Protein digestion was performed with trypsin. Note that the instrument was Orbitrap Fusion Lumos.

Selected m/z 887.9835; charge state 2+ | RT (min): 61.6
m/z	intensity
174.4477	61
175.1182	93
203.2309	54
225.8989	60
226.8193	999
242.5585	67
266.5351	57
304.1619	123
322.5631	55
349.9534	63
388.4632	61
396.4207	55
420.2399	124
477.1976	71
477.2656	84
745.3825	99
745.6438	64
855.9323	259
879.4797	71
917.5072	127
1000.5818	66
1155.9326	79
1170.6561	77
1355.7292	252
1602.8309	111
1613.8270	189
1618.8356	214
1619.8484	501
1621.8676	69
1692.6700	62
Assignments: 175.1182 is y1 | 304.1619 is y2 | 745.3825 is y6 | 1170.6561 is y10 | 1355.7292 is y12 | 420.2399 is b1 | 477.2656 is b2 | 917.5072 is b6 | 879.4797 is prec-NH3^2+
Hits:
1) (+304.21)-DGQALQLQLAEER (99%)
Mods: a TMTpro tag on the N-terminus | Elemental formula: C69[13C]7H128N20[15N]2O26 | Calculated monoisotopic mass: 1773.9546 Da | Mass error: -1.2 ppm | Bond coverage: 7 of 12 | Neutral mass: 1773.952 Da